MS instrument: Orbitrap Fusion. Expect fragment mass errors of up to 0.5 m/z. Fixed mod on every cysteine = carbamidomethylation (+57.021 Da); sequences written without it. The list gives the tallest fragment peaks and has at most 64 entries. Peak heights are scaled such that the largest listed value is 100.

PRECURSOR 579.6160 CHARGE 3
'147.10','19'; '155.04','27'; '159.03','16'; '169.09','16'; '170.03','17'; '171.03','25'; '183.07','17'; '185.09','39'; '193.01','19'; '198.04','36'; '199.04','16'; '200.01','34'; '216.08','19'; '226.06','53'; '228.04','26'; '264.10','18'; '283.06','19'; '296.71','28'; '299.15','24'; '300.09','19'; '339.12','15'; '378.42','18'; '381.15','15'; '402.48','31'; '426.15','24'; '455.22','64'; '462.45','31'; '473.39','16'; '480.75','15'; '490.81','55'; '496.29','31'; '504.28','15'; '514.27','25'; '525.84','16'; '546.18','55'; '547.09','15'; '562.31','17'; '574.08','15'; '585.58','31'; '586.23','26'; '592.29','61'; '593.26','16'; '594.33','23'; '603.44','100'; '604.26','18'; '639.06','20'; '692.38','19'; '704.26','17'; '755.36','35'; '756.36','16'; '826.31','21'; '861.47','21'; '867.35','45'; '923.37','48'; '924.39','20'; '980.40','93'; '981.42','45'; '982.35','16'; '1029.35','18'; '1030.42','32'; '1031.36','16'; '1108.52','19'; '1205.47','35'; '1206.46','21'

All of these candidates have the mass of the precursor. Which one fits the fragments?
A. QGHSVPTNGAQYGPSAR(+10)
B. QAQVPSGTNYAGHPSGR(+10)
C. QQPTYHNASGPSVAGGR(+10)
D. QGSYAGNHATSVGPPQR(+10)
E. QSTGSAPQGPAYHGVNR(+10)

(E)
Per candidate, the matched b and y ions number 2 for A, 3 for B, 8 for C, 3 for D and 20 for E.

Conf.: near certain, 99%
Explained peaks: y11++ (603.44), y9 (980.40), y4 (455.22), y5 (592.29), y9++ (490.81), y8 (923.37), y9 13C (981.42), y1 (185.09), b2-H2O (198.04), y11 (1205.47), y6 (755.36), y11+++ (402.48), y8++ (462.45), y5++ (296.71), b6-H2O (514.27), y2 (299.15), y7 (826.31), y11 13C (1206.46), y8 13C (924.39), y12++ (639.06), b2 (216.08), y10 (1108.52), y6 13C (756.36), y5 13C (593.26), y3-NH3 (381.15)